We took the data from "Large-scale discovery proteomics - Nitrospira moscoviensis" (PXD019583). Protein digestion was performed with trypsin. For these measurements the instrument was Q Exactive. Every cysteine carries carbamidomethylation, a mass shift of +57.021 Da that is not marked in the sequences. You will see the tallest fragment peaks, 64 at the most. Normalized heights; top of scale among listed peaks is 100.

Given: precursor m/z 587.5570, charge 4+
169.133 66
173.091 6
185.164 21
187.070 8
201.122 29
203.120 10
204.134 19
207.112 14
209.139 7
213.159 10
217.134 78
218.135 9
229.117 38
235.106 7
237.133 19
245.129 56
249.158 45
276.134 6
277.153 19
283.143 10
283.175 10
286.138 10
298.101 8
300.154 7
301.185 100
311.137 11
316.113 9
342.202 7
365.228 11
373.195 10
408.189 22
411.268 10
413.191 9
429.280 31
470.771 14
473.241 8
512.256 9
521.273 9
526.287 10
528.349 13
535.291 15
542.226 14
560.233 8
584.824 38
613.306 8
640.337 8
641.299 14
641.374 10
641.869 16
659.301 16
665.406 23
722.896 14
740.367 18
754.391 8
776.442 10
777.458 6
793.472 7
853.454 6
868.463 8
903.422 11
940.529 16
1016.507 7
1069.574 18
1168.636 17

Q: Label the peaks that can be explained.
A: 301.19: y3+ | 217.13: a2+ | 245.13: b2+ | 249.16: internal YI-CO | 229.12: internal VE | 584.82: y10++ | 429.28: y4+ | 201.12: internal VE-CO | 665.41: y6+ | 408.19: internal PFY | 185.16: internal IV-CO | 204.13: y2+ | 277.15: internal YI | 237.13: internal HV | 1069.57: y9+ | 1168.64: y10+ | 659.30: b6+ | 940.53: y8+ | 535.29: y9++ | 470.77: y8++ | 722.90: y12++ | 641.30: b6-H2O+ | 528.35: y5+ | 903.42: b8+ | 311.14: internal FY | 365.23: internal HVK | 286.14: internal VEG | 526.29: y9-H2O++ | 641.37: y11++ | 776.44: y7-NH3+ | 283.18: y3-H2O+ | 213.16: internal IV | 411.27: y4-H2O+ | 283.14: internal FY-CO | 512.26: b5-H2O+ | 316.11: internal EGE | 521.27: internal PFYI | 413.19: internal FQH | 187.07: internal EG | 473.24: b4+ | 298.10: internal EGE-H2O | 793.47: y7+ | 342.20: internal IVE | 209.14: internal HV-CO | 276.13: internal FQ

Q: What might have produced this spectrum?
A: LMVEGEPFYIVEFQHVKPGK
Probability: 0.99

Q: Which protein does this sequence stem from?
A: Elongation factor P (efp, A0A0K2GC09), residues 13 to 32.

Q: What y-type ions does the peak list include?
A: y2, y3, y4, y5, y6, y7, y8, y9, y10, y11 and y12.